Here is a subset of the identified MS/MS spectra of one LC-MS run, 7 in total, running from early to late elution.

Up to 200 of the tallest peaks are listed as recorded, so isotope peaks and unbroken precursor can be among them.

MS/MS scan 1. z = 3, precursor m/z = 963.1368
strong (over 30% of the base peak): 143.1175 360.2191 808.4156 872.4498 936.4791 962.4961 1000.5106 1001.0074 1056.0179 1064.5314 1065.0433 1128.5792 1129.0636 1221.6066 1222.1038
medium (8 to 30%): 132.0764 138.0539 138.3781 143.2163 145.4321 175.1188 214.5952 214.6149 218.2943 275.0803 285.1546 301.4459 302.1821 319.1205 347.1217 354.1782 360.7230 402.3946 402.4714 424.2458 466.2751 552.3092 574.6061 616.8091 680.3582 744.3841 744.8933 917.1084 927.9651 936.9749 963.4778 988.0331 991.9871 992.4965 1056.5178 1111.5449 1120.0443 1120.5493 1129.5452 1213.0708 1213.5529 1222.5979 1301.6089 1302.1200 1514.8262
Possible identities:
1. GLNC[Carbamidomethyl]WQQQQQQQQQQQQPRPPPR selected as M+1 - firm, 99%
Monoisotopic mass: 2885.3852 Da | Matched intensity: 65% | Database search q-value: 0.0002
Labelled peaks:
  143.1175 a2
  175.1188 y1
  275.0803 int. NC[Carbamidomethyl]
  285.1546 b3
  354.1782 int. QQP
  360.2191 y6++
  360.7230 y6++ isotope
  424.2458 y7++
  466.2751 y4
  552.3092 y9++
  680.3582 y11++
  744.3841 y12++
  808.4156 y13++
  872.4498 y14++
  927.9651 y15-NH3++
  936.4791 y15++
  936.9749 y15++ isotope
  991.9871 y16-NH3++
  992.4965 y16-NH3++ isotope
  1000.5106 y16++
  1001.0074 y16++ isotope
  1056.0179 y17-NH3++
  1056.5178 y17-NH3++ isotope
  1064.5314 y17++
  1120.0443 y18-NH3++
  1120.5493 y18-NH3++ isotope
  1128.5792 y18++
  1213.0708 y19-NH3++
  1221.6066 y19++
  1222.1038 y19++ isotope
  1222.5979 y19++ 2nd isotope
  1301.6089 y20++
  1302.1200 y20++ isotope

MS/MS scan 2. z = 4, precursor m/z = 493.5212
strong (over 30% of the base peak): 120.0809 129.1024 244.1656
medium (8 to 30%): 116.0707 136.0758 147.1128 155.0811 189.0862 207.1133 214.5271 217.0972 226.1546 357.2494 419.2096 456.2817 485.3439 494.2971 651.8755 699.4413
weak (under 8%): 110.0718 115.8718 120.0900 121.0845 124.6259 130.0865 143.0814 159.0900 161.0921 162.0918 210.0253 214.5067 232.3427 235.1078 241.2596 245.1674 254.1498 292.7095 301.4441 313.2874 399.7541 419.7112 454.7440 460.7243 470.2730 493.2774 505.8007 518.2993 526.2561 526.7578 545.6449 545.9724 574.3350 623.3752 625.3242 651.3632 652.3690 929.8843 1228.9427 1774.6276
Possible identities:
1. FSTPGVKGEGPDVDVKLPK selected as M+1 - firm, 99%
Monoisotopic mass: 1969.0520 Da | Matched intensity: 60% | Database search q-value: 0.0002
Labelled peaks:
  120.0809 immonium F
  121.0845 immonium F isotope
  129.1024 y1-H2O
  130.0865 y1-NH3
  147.1128 y1
  155.0811 int. PG
  161.0921 int. ST-CO
  189.0862 int. ST
  207.1133 a2
  217.0972 b2-H2O
  226.1546 y2-H2O
  235.1078 b2
  244.1656 y2
  245.1674 y2 isotope
  254.1498 int. PGV
  292.7095 y5++
  357.2494 y3
  399.7541 y7++
  456.2817 int. DVKL
  485.3439 y4
  505.8007 y9++
  545.6449 y16+++
  699.4413 y6

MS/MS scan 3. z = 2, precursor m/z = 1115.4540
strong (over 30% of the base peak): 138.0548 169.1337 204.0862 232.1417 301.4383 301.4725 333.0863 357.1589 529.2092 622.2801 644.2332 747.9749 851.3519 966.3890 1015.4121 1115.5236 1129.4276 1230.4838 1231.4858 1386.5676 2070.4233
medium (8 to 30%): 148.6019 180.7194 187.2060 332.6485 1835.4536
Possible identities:
1. QAPVC[Carbamidomethyl]GDDGVTYDNDC[Carbamidomethyl]VMGR selected as M+1 - good, 90%
Monoisotopic mass: 2227.8933 Da | Matched intensity: 62% | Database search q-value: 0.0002
Labelled peaks:
  232.1417 y2
  333.0863 int. C[Carbamidomethyl]GD
  357.1589 int. PVC[Carbamidomethyl]
  529.2092 int. PVC[Carbamidomethyl]GD
  622.2801 y5
  644.2332 int. PVC[Carbamidomethyl]GDD
  851.3519 y7
  966.3890 y8
  1015.4121 y18++
  1129.4276 y9
  1230.4838 y10
  1231.4858 y10 isotope
  1386.5676 y12

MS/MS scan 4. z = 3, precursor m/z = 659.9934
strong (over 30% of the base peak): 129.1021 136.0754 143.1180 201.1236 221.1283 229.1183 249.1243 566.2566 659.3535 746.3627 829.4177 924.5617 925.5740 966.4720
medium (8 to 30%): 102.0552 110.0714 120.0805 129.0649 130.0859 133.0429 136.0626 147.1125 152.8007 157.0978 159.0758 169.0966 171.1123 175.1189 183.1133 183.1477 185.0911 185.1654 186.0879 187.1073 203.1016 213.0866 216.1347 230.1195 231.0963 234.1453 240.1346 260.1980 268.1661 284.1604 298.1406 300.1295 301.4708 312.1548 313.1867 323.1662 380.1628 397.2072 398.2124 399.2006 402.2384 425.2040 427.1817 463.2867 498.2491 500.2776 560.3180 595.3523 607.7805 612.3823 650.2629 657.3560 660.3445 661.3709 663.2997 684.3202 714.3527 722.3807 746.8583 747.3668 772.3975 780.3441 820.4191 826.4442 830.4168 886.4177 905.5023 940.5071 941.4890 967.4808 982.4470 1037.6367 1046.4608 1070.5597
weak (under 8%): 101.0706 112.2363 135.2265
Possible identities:
1. VEVSAPDVDVHGPDWNLK selected as M+1 - good, 90%
Monoisotopic mass: 1975.9640 Da | Matched intensity: 33% | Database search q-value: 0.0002
Labelled peaks:
  102.0552 immonium E
  110.0714 immonium H
  129.1021 y1-H2O
  130.0859 y1-NH3
  147.1125 y1
  201.1236 a2
  229.1183 b2
  230.1195 b2 isotope
  260.1980 y2
  312.1548 int. PDV
  397.2072 b4-H2O
  398.2124 b4-H2O isotope
  427.1817 int. PDVD
  560.3180 y4
  746.3627 y13++
  746.8583 y13++ isotope
  747.3668 y13++ 2nd isotope
  772.3975 y6
  829.4177 y7
  830.4168 y7 isotope
  966.4720 y8
  967.4808 y8 isotope

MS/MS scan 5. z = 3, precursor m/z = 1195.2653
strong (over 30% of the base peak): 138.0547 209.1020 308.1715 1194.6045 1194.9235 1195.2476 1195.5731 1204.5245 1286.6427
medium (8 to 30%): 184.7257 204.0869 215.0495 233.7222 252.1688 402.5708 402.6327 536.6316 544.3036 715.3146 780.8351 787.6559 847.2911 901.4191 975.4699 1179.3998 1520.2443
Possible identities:
1. AHVHVSEEDAEPAGMLQVLGPKPTLPEGTEDTVK selected as M+2 - good, 90%
Monoisotopic mass: 3580.7719 Da | Matched intensity: 46% | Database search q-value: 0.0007
Labelled peaks:
  209.1020 b2
  308.1715 b3
  544.3036 b5
  715.3146 b14++
  780.8351 b15++
  901.4191 b17++
  975.4699 y9
  1194.6045 parent+++
  1204.5245 b11
  1286.6427 y12

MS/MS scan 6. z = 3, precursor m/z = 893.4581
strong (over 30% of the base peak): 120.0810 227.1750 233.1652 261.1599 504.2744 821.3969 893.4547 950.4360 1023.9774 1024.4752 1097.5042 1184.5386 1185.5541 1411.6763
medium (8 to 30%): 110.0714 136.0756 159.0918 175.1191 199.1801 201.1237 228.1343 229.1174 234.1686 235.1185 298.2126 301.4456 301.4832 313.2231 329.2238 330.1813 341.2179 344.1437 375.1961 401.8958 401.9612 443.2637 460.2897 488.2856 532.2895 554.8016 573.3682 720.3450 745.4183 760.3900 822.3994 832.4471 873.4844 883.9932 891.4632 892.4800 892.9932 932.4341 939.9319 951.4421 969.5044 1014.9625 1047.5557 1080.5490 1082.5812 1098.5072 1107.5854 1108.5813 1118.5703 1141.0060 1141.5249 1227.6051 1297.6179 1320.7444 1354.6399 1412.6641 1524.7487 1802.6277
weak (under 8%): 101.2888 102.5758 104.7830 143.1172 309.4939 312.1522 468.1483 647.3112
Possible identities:
1. IIAVSFPAGC[Carbamidomethyl]AEESYLHSLQEVTR selected as M+1 - good, 90%
Monoisotopic mass: 2676.3218 Da | Matched intensity: 25% | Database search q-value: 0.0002
Labelled peaks:
  110.0714 immonium H
  120.0810 immonium F
  136.0756 immonium Y
  175.1191 y1
  199.1801 a2
  227.1750 b2
  298.2126 b3
  504.2744 y4
  745.4183 y6
  832.4471 y7
  939.9319 y16++
  969.5044 y8
  1014.9625 y18-H2O++
  1023.9774 y18++
  1024.4752 y18++ isotope
  1082.5812 y9
  1097.5042 y19++

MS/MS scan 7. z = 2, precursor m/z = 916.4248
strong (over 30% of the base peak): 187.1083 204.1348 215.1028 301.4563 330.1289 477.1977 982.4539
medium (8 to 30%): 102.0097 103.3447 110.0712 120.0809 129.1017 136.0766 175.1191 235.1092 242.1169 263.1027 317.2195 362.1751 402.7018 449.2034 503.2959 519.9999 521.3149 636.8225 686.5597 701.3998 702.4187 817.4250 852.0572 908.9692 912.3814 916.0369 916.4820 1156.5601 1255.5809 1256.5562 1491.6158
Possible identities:
1. DVDFVC[Carbamidomethyl]ISDNYWLGK selected as M+1 - firm, 99%
Monoisotopic mass: 1829.8294 Da | Matched intensity: 55% | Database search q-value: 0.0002
Labelled peaks:
  120.0809 immonium F
  129.1017 y1-H2O
  136.0766 immonium Y
  187.1083 a2
  204.1348 y2
  215.1028 b2
  235.1092 int. DF-CO
  263.1027 int. DF
  317.2195 y3
  330.1289 b3
  449.2034 a4
  477.1977 b4
  503.2959 y4
  982.4539 y8
  1255.5809 y10

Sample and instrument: In terms of species, the sample is from Sus scrofa domesticus. Proteolysis: trypsin. For these measurements the instrument was Q Exactive HF and fragmentation was done by HCD.